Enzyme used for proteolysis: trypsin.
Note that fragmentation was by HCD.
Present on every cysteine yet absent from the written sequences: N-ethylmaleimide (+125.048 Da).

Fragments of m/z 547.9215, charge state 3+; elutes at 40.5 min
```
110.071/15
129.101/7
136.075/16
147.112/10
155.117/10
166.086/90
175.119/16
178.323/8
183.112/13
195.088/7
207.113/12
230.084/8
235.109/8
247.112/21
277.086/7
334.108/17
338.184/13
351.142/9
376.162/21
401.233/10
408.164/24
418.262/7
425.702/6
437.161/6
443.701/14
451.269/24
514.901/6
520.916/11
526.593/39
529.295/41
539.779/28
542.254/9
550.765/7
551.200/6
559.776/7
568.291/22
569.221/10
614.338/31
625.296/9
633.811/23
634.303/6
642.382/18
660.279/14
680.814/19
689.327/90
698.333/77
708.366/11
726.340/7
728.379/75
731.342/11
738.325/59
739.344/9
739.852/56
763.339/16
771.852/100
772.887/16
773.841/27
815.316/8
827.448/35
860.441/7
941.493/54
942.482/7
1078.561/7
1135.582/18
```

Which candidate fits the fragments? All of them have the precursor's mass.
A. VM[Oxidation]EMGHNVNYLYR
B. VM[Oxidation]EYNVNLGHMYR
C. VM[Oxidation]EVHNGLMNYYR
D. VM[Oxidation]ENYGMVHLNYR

A. Matching b and y ions: 18 for A, 6 for B, 6 for C and 6 for D.

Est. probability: 99%
Matched peaks:
m/z 110.07: imm. H
m/z 136.08: imm. Y
m/z 175.12: y1
m/z 183.11: b2-CH4SO
m/z 195.09: int(GH)
m/z 247.11: b2
m/z 277.09: int(M[Oxidation]E)
m/z 338.18: y2
m/z 351.14: b6 2+
m/z 376.16: b3
m/z 408.16: b7 2+
m/z 451.27: y3
m/z 514.90: y12 3+
m/z 526.59: prec-CH4SO 3+
m/z 539.78: y8 2+
m/z 542.25: prec-NH3 3+
m/z 559.78: y9-NH3 2+
m/z 568.29: y9 2+
m/z 614.34: y4
m/z 625.30: y10-NH3 2+
m/z 633.81: y10 2+
m/z 689.33: y11-H2O 2+
m/z 698.33: y11 2+
m/z 728.38: y5
m/z 739.85: y12-CH4SO 2+
m/z 763.34: y12-NH3 2+
m/z 771.85: y12 2+
m/z 815.32: b7
m/z 827.45: y6
m/z 941.49: y7
m/z 1078.56: y8
m/z 1135.58: y9